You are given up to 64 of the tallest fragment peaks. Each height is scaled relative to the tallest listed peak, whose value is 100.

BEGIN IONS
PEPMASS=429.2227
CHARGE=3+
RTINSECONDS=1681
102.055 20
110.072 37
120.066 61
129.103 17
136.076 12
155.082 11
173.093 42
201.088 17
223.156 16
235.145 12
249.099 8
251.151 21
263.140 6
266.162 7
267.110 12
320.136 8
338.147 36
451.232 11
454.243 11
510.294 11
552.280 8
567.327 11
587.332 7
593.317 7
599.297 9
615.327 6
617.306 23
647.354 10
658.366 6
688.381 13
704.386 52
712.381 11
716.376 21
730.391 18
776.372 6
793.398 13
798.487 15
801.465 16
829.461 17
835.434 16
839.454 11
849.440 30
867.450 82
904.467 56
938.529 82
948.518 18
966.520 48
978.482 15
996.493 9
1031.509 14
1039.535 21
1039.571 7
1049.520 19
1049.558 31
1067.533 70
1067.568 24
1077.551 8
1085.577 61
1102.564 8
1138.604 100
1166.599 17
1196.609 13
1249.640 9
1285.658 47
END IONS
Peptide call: AEHLTSHKYVT (0.99)
Mods: none
Calculated monoisotopic mass: 1284.6463 Da
Mass error: +0.0 ppm
Species: Homo sapiens
Fragment ions: 102.055 y1-H2O+; 110.072 Imm-H; 120.066 y1+; 136.076 Imm-Y; 173.093 a2+; 201.088 b2+; 223.156 internal HL-CO; 235.145 internal YV-CO; 249.099 internal EH-H2O; 251.151 internal HL; 263.140 internal YV; 266.162 internal HK; 267.110 internal EH; 320.136 b3-H2O+; 338.147 b3+; 451.232 b4+; 454.243 internal TSHK; 510.294 y4+; 552.280 b5+; 599.297 y10-NH3++; 647.354 y5+; 716.376 y6-H2O+; 776.372 b7+; 835.434 y7+; 904.467 b8+; 948.518 y8+; 1039.535 a9+; 1049.520 b9-H2O+; 1067.533 b9+; 1067.568 y9-H2O+; 1085.577 y9+; 1138.604 a10+; 1166.599 b10+; 1196.609 y10-H2O+; 1285.658 parent+

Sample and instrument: Biological source: Homo sapiens. Sample conditions: strain: HCT116; material: colon cancer cells. Enzyme: none (no digestion step). The experiment used Orbitrap Fusion Lumos as its mass spectrometer.